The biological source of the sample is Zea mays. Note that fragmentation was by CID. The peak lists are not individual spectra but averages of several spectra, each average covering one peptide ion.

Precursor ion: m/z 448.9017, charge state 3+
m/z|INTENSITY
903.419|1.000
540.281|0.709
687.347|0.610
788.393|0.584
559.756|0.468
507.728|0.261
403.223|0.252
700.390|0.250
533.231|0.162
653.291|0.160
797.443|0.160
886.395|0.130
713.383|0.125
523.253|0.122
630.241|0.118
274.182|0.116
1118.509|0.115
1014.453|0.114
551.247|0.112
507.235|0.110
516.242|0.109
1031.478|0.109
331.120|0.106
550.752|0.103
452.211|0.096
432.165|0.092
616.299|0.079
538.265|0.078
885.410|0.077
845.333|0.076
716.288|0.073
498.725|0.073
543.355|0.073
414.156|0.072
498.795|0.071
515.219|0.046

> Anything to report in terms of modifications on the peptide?
No, none to report.

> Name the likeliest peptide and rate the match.
LISQDTFHEVR
Est. probability: 0.99
Close rivals: n/a

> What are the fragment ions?
274.182 → y2
403.223 → y3
540.281 → y4
687.347 → y5
788.393 → y6
903.419 → y7
452.211 → y7²⁺
1031.478 → y8
516.242 → y8²⁺
1118.509 → y9
559.756 → y9²⁺
616.299 → y10²⁺
523.253 → y4-NH3
885.410 → y7-H2O
886.395 → y7-NH3
1014.453 → y8-NH3
507.235 → y8-H2O²⁺
507.728 → y8-NH3²⁺
550.752 → y9-H2O²⁺
551.247 → y9-NH3²⁺
331.120 → internal-SQD
432.165 → internal-SQDT
515.219 → internal-TFHE

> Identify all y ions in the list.
y2, y3, y4, y5, y6, y7, y8, y9 and y10.

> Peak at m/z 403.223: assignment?
The m/z 403.223 peak is y3, meaning the last 3 residues (EVR), charge 1+.